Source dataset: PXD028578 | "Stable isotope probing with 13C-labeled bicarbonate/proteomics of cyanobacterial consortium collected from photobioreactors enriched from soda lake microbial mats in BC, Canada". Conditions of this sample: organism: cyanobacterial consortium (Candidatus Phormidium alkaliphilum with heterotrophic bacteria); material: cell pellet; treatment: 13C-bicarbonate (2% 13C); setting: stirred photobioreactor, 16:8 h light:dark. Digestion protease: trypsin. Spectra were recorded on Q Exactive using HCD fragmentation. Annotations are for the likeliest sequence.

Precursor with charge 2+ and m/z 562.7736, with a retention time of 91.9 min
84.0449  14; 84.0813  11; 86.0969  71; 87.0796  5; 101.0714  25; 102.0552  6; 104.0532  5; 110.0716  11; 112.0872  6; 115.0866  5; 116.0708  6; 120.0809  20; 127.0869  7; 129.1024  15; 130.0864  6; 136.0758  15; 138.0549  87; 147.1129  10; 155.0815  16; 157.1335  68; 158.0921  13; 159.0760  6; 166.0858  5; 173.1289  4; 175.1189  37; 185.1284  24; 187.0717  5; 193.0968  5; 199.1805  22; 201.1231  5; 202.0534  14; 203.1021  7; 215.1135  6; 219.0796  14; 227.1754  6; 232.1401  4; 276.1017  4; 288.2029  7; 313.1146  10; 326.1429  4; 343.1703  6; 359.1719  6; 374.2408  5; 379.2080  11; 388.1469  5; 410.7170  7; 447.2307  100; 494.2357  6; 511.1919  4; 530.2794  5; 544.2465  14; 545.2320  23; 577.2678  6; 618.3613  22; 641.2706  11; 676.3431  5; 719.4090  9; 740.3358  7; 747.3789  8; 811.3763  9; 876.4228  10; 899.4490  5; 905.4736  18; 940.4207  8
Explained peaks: y1 +R at 175.1189; y3 +GF at 379.2080; y4 +D at 494.2357; y5 +M[Oxidation] at 641.2706; y6 +V at 740.3358; y7 +A at 811.3763; y8 +E at 940.4207; b2 +AI at 185.1284; y1-NH3 at 158.0921; y6-CH4SO at 676.3431; y7-CH4SO at 747.3789; y8-CH4SO at 876.4228; a2 at 157.1335; imm E-H2O at 84.0449; imm L/I at 86.0969; imm E at 102.0552; imm M at 104.0532; imm R-NH3 at 112.0872; imm F at 120.0809
Peptide candidates:
* AIEAVM[Oxidation]DGFR | very high
Formula: C48H77N13O16S
Error: -0.5 ppm
Explained intensity: 37%
Measured neutral mass: 1123.533 Da
Probably mixed in: AM[Oxidation]GETPFNLK (2+, m/z 562.28): y1 at 147.1129; b2 at 219.0796; b3 at 276.1017; y3 at 374.2408; y5 at 618.3613; y6 at 719.4090; y8 at 905.4736